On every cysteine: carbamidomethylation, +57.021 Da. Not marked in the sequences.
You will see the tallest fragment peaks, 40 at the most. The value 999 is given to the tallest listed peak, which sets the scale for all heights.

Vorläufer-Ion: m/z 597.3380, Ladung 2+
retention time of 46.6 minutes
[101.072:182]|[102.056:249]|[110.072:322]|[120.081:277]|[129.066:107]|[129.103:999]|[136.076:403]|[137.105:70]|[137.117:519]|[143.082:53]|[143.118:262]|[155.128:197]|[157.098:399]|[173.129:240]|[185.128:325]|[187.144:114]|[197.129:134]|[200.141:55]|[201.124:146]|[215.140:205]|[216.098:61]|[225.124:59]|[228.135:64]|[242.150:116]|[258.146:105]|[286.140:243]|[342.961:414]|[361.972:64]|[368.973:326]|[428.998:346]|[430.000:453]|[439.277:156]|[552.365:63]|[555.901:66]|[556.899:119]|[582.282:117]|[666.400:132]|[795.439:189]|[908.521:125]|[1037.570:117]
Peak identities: {"155.128": "y_1", "439.277": "y_4", "552.365": "y_5", "666.400": "y_6", "795.439": "y_7", "908.521": "y_8", "1037.570": "y_9", "157.098": "b_2", "286.140": "b_3", "137.117": "y_1-H2O", "129.103": "a_2", "258.146": "a_3", "102.056": "E immonium"}
Candidate peptides:
1. GVEIENLGNLK[Label:13C(6)15N(2)] | 0.99
Elemental formula: C45[13C]6H88N12[15N]2O18
Backbone bonds with an ion: 7 of 10
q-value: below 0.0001
Observed mass: 1192.661 Da
Order not fixed by the main ion series: G1-V2, G8-L10

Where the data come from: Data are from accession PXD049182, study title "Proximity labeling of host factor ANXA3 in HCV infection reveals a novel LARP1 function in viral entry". Experimental condition: organism: Homo sapiens; hepatitis C virus; strain: Huh7.5; material: cell lysate streptavidin pull-down; extract: biotinylated proteins, streptavidin enrichment, in-gel trypsin digest. Enzyme: trypsin. Data were collected with HCD fragmentation on Q Exactive.